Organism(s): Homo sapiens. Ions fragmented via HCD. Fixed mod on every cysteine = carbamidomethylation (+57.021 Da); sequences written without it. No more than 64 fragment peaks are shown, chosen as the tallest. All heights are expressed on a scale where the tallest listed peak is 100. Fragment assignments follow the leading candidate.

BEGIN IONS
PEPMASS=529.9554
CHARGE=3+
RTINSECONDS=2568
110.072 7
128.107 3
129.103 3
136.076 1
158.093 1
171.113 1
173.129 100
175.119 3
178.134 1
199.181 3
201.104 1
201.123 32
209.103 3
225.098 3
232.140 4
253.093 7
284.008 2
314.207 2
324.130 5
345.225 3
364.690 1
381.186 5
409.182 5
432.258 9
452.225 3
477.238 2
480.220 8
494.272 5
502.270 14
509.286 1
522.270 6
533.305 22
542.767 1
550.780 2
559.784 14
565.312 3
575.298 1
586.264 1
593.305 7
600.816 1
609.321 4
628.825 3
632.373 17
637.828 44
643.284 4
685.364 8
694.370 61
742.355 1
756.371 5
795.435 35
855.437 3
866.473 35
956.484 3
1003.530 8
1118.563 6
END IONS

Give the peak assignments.
173.129 is a2+, 694.370 is y13++, 637.828 is y12++, 795.435 is y7+, 866.473 is y8+, 201.123 is b2+, 533.305 is y5+, 632.373 is y6+, 502.270 is y9++, 559.784 is y10++, 432.258 is y4+, 685.364 is y13-H2O++, 1003.530 is y9+, 253.093 is internal DH, 110.072 is Imm-H, 1118.563 is y10+, 409.182 is internal GVDH, 324.130 is internal DHA, 232.140 is y2+, 609.321 is y11++, 225.098 is internal DH-CO, 345.225 is y3+, 175.119 is y1+, 209.103 is internal HA, 628.825 is y12-H2O++, 956.484 is b9+, 314.207 is b3+, 550.780 is y10-H2O++, 171.113 is internal LG, 158.093 is y1-NH3+, 136.076 is Imm-Y

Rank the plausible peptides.
- SLLGVDHAYVTSIGR - 0.99

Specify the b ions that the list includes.
b2, b3 and b9.

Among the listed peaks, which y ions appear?
y1, y2, y3, y4, y5, y6, y7, y8, y9, y10, y11, y12 and y13.

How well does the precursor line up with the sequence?
The m/z should be 529.9545 in theory, so the error is +1.7 ppm.

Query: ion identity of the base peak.
m/z 173.129 is due to a2+, that is, the first 2 residues (SL), charge 1+, minus CO.